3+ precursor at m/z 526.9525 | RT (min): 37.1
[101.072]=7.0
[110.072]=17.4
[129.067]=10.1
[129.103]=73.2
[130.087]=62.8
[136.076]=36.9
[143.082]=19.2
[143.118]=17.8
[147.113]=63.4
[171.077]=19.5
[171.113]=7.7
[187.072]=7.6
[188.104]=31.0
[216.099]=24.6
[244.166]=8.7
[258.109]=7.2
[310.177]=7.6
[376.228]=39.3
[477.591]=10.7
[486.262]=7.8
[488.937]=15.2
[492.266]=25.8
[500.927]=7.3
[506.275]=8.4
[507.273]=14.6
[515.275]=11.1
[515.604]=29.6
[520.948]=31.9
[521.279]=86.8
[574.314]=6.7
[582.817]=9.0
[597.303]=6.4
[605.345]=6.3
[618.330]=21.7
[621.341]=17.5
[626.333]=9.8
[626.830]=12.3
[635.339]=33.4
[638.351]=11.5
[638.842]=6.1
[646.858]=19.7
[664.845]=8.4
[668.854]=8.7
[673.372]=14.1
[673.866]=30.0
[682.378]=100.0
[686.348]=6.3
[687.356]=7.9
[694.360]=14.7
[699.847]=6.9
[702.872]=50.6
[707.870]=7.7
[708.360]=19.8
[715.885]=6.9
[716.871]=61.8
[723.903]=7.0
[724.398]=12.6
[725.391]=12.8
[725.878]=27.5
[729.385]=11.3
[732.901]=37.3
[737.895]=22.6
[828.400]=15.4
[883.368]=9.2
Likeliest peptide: NTAQRQEIRTAYK
Assignment confidence: 0.99
Close rivals: none
PTMs: none
Calculated monoisotopic mass: 1577.8274 Da
Intensity explained: 64%
Protein's organism: Homo sapiens
Precursor neutral mass: 1577.836 Da
Stretches of unproven order: Q4-E7, I8-A11
Annotated peaks:
147.113  y1 +K
310.177  y2 +Y
376.228  y6 2+
646.858  y10 2+
682.378  y11 2+ +A
732.901  y12 2+ +T
488.937  y12 3+
216.099  b2 +NT
828.400  b7
635.339  b11 2+
716.871  b12 2+ +Y
129.103  y1-H2O
130.087  y1-NH3
621.341  y5-NH3
574.314  y9-NH3 2+
673.372  y11-H2O 2+
673.866  y11-NH3 2+
723.903  y12-H2O 2+
626.333  b11-H2O 2+
626.830  b11-NH3 2+
707.870  b12-H2O 2+
708.360  b12-NH3 2+
188.104  a2
520.948  precursor-H2O 3+
521.279  precursor-NH3 3+
258.109  int(QE)
101.072  imm Q
136.076  imm Y

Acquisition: Species of origin: Homo sapiens. The sample: material: colorectal tissue, microdissected cells (FFPE); clinical group: cancer. Digestion: trypsin. Fragmentation | HCD.